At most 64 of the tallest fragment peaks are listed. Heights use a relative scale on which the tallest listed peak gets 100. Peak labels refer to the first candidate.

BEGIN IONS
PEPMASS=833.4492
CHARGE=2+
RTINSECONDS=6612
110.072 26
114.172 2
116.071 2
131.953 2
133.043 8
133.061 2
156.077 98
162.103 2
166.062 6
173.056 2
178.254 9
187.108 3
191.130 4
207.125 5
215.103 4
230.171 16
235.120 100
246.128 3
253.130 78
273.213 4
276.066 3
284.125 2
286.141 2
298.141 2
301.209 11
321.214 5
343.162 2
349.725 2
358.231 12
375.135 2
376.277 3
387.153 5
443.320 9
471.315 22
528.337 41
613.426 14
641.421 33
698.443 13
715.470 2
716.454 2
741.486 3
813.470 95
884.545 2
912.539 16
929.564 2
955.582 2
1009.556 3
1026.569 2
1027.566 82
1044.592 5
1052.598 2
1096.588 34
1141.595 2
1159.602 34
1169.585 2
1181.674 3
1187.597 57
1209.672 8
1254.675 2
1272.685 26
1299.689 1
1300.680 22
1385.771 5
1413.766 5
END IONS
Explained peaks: y1 +H (156.077), y2 +P (253.130), b1 +(+229.16)-A (301.209), b2 +G (358.231), b3 +L (471.315), b4 +G (528.337), b5 +I (641.421), b6 +G (698.443), b7 +D (813.470), b8 +V (912.539), b9 +D (1027.566), b10 +C(+57.02) (1187.597), b11 +L (1300.680), b12 +I (1413.766), y2-H2O (235.120), b9-H2O (1009.556), b10-H2O (1169.585), a1 (273.213), a3 (443.320), a5 (613.426), a8 (884.545), a10 (1159.602), a11 (1272.685), a12 (1385.771), internal-GD (173.056), internal-DV-CO (187.108), internal-DV (215.103), internal-DC(+57.02) (276.066), internal-IGD (286.141), internal-GIGD (343.162), internal-VDC(+57.02) (375.135), internal-GDVD (387.153), Imm-H (110.072), Imm-C(cam) (133.043), whole tag (230.171)
Peptide: (+229.16)-AGLGIGDVDC(+57.02)LIPH
P(correct): 99%
PTMs: a TMT 6/10/11-plex tag on the N-terminus and carbamidomethylation on C10; Formula: C70[13C]4H121N18[15N]O22S; Calculated mass: 1664.8759 Da; Precursor mass error: +4.8 ppm; Organism: Desulfitobacterium hafniense; Precursor neutral mass: 1664.884 Da

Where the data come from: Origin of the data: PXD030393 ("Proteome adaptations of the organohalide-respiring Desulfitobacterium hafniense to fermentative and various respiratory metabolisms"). Sample from Desulfitobacterium hafniense DCB-2. The enzyme used for digestion was trypsin. Fragmentation was carried out by HCD, with Orbitrap Fusion Lumos as the instrument.